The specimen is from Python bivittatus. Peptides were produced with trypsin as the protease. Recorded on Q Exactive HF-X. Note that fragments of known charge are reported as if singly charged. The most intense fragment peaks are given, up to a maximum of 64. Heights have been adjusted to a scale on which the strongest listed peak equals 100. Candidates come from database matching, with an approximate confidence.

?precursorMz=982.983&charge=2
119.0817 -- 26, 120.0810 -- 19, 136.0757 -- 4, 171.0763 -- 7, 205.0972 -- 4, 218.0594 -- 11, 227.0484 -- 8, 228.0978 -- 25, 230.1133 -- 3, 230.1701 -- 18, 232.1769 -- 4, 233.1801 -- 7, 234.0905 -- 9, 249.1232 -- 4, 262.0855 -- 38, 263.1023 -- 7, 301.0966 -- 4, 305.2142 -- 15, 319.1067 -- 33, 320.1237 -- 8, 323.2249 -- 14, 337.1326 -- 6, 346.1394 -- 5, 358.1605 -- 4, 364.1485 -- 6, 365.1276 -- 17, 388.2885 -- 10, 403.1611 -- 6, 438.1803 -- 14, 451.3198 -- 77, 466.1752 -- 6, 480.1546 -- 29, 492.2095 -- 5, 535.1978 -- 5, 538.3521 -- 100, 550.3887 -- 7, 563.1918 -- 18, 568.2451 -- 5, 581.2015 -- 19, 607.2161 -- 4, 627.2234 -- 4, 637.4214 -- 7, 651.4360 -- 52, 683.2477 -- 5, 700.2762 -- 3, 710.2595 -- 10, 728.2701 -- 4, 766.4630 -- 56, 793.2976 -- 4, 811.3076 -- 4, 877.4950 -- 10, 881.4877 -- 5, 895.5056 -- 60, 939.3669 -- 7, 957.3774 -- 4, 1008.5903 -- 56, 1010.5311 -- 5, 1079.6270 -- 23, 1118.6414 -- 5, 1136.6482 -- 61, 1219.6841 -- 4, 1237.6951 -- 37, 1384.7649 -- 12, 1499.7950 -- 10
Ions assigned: [(451.3198, "y1+"), (538.3521, "y2+"), (651.4360, "y3+"), (766.4630, "y4+"), (895.5056, "y5+"), (1008.5903, "y6+"), (1079.6270, "y7+"), (1136.6482, "y8+"), (1237.6951, "y9+"), (1384.7649, "y10+"), (1499.7950, "y11+"), (262.0855, "b2+"), (319.1067, "b3+"), (466.1752, "b4+"), (581.2015, "b5+"), (728.2701, "b6+"), (957.3774, "b9+"), (877.4950, "y5-H2O+"), (1118.6414, "y8-H2O+"), (1219.6841, "y9-H2O+"), (301.0966, "b3-H2O+"), (563.1918, "b5-H2O+"), (710.2595, "b6-H2O+"), (811.3076, "b7-H2O+"), (939.3669, "b9-H2O+"), (234.0905, "a2+"), (438.1803, "a4+"), (700.2762, "a6+"), (205.0972, "int GF"), (218.0594, "int C(cam)G"), (230.1133, "int TGA"), (249.1232, "int FT"), (263.1023, "int FD"), (320.1237, "int GFD"), (346.1394, "int DFT-H2O"), (358.1605, "int LED"), (364.1485, "int DFT"), (365.1276, "int C(cam)GF"), (480.1546, "int C(cam)GFD"), (120.0810, "imm(F)"), (305.2142, "whole tag")]
Best hit: TC(cam)GFDFTGALEDISK(tmtpro)
Probability correct: 0.99
PTMs: carbamidomethylation on C2 and a TMTpro tag on K15; Elemental formula: C80[13C]7H134N18[15N]2O29S; Protein's organism: Python bivittatus